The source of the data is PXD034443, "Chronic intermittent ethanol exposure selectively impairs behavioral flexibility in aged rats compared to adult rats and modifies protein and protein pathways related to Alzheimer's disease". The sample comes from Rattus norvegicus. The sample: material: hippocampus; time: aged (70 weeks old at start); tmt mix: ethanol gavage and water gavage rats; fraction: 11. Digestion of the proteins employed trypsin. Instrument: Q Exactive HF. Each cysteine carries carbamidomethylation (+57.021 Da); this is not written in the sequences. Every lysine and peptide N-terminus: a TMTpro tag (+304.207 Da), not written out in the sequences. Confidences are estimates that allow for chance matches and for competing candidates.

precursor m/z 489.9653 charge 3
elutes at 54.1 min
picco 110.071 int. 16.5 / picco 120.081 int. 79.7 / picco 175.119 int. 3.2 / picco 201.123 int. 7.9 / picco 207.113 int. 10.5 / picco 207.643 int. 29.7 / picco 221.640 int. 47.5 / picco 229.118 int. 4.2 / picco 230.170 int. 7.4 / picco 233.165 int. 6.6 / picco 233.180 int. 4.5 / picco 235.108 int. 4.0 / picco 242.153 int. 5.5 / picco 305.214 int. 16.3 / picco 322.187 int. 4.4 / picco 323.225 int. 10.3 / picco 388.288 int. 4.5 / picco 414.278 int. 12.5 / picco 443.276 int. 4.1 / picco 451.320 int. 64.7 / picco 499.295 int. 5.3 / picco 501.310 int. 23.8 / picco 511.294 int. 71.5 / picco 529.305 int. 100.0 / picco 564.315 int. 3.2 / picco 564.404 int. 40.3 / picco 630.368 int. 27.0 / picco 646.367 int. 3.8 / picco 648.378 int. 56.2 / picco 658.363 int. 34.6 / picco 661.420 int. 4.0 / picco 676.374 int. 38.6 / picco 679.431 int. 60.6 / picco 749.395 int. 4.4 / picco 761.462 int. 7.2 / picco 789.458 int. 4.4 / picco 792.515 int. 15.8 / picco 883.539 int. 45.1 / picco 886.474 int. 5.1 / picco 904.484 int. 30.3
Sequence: HSFIDLK
Est. probability: 0.50
Next best: HSFLDLK (confidence 0.50)
These differ only by I and L, which have the same mass.
Neutral mass: 1466.874 Da
Ions assigned for the first candidate: 451.320: y_1, 564.404: y_2, 679.431: y_3, 792.515: y_4, 221.640: b_1(2+), 529.305: b_2, 676.374: b_3, 789.458: b_4, 904.484: b_5, 661.420: y_3-18, 511.294: b_2-18, 658.363: b_3-18, 886.474: b_5-18, 414.278: a_1, 501.310: a_2, 648.378: a_3, 761.462: a_4, 201.123: ID-28 internal, 207.113: SF-28 internal, 229.118: ID internal, 235.108: SF internal, 110.071: immonium H, 120.081: immonium F, 305.214: tag ion